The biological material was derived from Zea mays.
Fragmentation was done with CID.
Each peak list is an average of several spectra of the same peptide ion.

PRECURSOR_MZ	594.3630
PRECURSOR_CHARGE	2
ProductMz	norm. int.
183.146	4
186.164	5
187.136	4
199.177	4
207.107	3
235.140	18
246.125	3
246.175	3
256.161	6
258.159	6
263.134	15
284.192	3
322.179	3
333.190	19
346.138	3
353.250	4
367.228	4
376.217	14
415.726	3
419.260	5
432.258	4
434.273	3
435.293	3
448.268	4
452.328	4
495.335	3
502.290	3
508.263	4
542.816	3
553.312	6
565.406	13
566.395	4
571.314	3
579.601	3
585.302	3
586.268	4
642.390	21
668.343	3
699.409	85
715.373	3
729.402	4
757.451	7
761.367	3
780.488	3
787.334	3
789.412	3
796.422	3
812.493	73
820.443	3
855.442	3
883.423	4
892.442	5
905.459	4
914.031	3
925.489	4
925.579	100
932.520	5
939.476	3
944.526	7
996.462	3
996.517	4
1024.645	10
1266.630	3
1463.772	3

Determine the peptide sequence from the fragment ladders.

In neutral form, the 2+ precursor at m/z 594.3630 has a mass of 1186.711 Da.

y ladder (C-terminus first), start = water + proton (19.018):
y2 333.190: +314.172 = a gap consistent with K + W
y3 432.258: +99.068 = V
y5 642.390: +210.132 = a gap consistent with L/I + P
y6 699.409: +57.019 = G
y7 812.493: +113.084 = L/I
y8 925.579: +113.086 = L/I
y9 1024.645: +99.066 = V
Remainder from the last y ion to MH+: 163.07 = Y

b ions in order from the N-terminus, measured from a proton (1.007):
b2 263.134: +262.127 = a gap consistent with V + Y
b3 376.217: +113.083 = L/I

Putting the steps together: YVLLG{210.132}V{314.172}. This is not a full sequence. Each L may be isoleucine.

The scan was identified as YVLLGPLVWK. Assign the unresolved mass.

Gap 210.132 -> PL (210.137)
Gap 314.172 -> WK (314.174)
The whole peptide comes to 1186.711 Da, against 1186.711 measured.

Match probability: 0.99
Interpreted peaks:
- 235.140: a2
- 263.134: b2
- 284.192: LLG internal
- 333.190: y2
- 367.228: GPLV internal
- 376.217: b3
- 432.258: y3
- 642.390: y5
- 699.409: y6
- 812.493: y7
- 925.579: y8
- 1024.645: y9